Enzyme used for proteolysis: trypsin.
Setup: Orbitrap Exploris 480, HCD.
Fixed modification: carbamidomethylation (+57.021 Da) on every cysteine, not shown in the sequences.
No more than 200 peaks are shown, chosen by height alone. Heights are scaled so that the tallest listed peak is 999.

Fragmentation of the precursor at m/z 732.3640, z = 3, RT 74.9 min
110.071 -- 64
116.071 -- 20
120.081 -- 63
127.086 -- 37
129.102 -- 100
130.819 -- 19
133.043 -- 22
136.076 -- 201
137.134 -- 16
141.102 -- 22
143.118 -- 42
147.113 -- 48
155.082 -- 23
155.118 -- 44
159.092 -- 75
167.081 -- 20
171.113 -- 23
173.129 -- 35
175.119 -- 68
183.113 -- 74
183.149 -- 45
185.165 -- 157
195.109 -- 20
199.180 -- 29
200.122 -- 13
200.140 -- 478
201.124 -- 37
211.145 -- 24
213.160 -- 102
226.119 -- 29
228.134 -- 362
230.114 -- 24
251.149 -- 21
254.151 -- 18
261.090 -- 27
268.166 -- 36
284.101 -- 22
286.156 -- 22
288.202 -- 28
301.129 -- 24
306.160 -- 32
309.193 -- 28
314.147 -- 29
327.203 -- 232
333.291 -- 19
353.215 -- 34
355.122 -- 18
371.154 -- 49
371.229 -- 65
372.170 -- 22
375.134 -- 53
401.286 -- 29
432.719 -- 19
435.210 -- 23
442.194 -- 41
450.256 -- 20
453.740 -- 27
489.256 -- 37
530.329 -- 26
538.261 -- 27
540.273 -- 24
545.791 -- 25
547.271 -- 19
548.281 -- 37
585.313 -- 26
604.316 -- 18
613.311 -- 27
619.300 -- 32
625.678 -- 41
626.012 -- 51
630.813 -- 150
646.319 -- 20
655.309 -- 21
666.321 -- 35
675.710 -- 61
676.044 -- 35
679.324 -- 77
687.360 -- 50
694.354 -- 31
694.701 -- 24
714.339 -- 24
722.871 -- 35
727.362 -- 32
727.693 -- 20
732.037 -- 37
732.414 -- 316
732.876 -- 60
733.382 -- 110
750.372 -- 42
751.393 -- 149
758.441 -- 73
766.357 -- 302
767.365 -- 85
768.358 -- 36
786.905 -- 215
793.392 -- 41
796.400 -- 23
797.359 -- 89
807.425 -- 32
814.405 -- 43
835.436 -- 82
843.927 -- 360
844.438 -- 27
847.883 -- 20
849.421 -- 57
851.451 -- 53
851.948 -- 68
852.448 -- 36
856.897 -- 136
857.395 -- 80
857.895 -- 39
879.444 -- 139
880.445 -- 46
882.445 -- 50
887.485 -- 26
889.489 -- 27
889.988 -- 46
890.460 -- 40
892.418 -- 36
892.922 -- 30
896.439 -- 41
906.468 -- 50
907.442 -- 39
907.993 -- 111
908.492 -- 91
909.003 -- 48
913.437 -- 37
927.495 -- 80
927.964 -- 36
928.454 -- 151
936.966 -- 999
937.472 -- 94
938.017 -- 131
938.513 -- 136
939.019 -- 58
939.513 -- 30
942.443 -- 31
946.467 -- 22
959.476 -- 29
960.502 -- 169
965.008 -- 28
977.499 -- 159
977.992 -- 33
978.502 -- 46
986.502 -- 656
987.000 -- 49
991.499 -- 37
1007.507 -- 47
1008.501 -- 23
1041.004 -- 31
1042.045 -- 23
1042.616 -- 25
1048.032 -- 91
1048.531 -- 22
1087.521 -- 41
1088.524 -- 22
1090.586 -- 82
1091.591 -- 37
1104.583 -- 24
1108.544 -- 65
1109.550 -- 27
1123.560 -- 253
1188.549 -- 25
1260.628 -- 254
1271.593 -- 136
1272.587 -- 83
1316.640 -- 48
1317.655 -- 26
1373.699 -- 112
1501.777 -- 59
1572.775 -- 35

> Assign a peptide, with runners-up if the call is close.
KLEPQMSLCTQISMLEMR 0.99

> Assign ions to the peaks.
* 175.119 = y(1)
* 306.160 = y(2)
* 435.210 = y(3)
* 548.281 = y(4)
* 679.324 = y(5)
* 766.357 = y(6)
* 879.444 = y(7)
* 1007.507 = y(8)
* 1108.544 = y(9)
* 371.229 = b(3)
* 814.405 = b(7)
* 927.495 = b(8)
* 1087.521 = b(9)
* 1316.640 = b(11)
* 353.215 = b(3)-18
* 796.400 = b(7)-18
* 750.372 = b(13)-17(2+)
* 133.043 = imm(C(cam))
* 767.365 = y(6) isotope
* 880.445 = y(7) isotope
* 1088.524 = b(9) isotope
* 1109.550 = y(9) isotope

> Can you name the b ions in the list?
b3, b7, b8, b9 and b11.

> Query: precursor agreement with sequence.
Theory gives m/z 732.3612; the error is then +3.8 ppm.